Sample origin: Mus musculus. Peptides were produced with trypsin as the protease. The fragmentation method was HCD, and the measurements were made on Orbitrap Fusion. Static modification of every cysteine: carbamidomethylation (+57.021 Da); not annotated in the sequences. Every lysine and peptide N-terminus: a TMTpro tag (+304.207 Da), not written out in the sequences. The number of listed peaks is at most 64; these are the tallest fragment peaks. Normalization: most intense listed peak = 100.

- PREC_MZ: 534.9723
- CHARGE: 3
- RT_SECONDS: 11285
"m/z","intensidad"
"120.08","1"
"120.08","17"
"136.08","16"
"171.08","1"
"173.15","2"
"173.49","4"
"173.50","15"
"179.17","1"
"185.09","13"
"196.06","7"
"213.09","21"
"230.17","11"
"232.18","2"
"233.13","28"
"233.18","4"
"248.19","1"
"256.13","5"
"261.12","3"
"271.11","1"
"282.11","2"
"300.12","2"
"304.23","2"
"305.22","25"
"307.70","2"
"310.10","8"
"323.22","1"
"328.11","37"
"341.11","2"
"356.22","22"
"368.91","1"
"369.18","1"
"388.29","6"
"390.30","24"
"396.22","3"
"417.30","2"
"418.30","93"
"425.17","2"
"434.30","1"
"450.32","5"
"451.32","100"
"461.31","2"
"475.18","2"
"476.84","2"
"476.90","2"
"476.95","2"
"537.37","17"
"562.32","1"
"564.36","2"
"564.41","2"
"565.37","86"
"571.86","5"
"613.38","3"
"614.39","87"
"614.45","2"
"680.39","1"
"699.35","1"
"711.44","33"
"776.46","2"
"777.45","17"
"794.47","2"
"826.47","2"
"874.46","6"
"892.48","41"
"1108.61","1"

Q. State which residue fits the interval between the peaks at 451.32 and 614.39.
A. Between the peaks lies a gap of 163.07, matching tyrosine (Y), for which the residue mass is 163.06.

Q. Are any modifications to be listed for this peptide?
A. Modifications to report: none.

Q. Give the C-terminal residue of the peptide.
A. The residue is lysine (K).

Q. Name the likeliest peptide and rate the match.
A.
1. LFPDDPYK, probability 99%

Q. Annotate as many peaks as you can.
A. 120.08 is F immonium, 136.08 is Y immonium, 185.09 is int PD-CO, 213.09 is int PD, 233.13 is int PY-CO, 261.12 is int PY, 305.22 is whole tag, 307.70 is y2++, 328.11 is int PDD, 356.22 is y3++, 390.30 is a1, 418.30 is b1, 425.17 is int PDDP, 434.30 is y1-NH3, 451.32 is y1, 475.18 is int FPDD, 537.37 is a2, 565.37 is b2, 614.39 is y2, 711.44 is y3, 777.45 is b4, 826.47 is y4, 874.46 is b5-H2O, 892.48 is b5

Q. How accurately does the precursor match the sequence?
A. Calculated m/z: 534.9723; error: 0.0 ppm.

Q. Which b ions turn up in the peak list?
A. b1, b2, b4 and b5.